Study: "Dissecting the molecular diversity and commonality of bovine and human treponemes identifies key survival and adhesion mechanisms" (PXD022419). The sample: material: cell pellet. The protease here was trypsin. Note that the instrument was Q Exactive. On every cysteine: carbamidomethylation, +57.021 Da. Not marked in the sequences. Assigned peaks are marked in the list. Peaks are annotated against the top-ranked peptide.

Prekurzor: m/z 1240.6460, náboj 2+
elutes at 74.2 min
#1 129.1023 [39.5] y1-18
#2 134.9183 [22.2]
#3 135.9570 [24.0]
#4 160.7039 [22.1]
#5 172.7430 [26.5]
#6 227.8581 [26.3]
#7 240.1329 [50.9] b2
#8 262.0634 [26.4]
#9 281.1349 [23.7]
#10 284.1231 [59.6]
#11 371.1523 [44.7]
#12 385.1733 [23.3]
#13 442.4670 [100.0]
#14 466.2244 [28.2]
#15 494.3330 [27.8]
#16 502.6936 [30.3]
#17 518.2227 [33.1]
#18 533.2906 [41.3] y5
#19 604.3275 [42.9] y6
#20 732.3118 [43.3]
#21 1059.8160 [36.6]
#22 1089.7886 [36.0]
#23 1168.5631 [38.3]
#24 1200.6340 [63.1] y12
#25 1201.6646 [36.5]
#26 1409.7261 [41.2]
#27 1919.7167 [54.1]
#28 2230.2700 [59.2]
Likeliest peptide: (pyro)-QKPVPSGEFVDIPADTVIASIGEK - 60%